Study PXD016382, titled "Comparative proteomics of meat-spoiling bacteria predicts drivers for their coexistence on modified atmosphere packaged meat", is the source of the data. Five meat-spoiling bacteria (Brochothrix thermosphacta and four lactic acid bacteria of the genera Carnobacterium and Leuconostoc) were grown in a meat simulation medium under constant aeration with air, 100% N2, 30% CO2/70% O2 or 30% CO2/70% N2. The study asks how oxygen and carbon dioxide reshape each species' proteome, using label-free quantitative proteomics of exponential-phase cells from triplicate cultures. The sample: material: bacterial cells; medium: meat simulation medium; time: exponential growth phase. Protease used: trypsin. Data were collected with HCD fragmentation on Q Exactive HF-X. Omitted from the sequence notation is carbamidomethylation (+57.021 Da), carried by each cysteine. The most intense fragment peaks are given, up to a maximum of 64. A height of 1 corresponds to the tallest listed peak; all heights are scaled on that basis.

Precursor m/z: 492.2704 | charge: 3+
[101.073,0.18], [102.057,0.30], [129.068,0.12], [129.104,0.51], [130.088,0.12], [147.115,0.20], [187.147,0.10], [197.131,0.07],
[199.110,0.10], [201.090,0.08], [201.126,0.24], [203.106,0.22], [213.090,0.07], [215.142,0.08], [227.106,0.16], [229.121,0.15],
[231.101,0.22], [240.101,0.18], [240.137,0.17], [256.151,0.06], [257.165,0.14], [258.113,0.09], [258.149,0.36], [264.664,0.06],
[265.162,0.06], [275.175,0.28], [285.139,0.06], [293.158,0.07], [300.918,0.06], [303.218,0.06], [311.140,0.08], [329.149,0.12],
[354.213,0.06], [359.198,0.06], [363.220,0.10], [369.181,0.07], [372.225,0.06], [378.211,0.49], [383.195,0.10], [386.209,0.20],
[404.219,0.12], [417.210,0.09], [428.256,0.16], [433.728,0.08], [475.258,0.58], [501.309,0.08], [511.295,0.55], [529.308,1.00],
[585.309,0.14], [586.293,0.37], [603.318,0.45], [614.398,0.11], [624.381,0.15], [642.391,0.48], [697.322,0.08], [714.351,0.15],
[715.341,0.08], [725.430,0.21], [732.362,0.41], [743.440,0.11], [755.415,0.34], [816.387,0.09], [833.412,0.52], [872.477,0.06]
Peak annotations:
147.115,y1 +K
275.175,y2 +Q
404.219,y3 +E
475.258,y4 +A
603.318,y5 +Q
732.362,y6 +E
833.412,y7 +T
417.210,y7^2+
258.149,b2 +KE
428.256,b4 +GL
529.308,b5 +T
642.391,b6 +I
743.440,b7 +T
372.225,b7^2+
872.477,b8 +E
129.104,y1-18
130.088,y1-17
257.165,y2-18
386.209,y3-18
585.309,y5-18
586.293,y5-17
293.158,y5-18^2+
714.351,y6-18
715.341,y6-17
816.387,y7-17
240.137,b2-18
511.295,b5-18
256.151,b5-18^2+
624.381,b6-18
725.430,b7-18
363.220,b7-18^2+
501.309,a5
614.398,a6
187.147,internal LT-28
197.131,internal LT-18
201.090,internal AE
203.106,internal TE-28
213.090,internal TE-18
215.142,internal LT
231.101,internal TE
240.101,internal EQ-18
258.113,internal EQ
311.140,internal EQA-18
329.149,internal EQA
101.073,Imm-Q
102.057,Imm-E
Call: KEGLTITEQAEQK
ID confidence: firm
Mods: none
Elemental formula: C62H107N17O24
Mass error: +14.8 ppm
Protein: UPF0291 protein RAK27_05765 (RAK27_05765, A0AAW9K454)
Precursor neutral mass: 1473.789 Da
Order taken from the database: K1-E2, G3-L4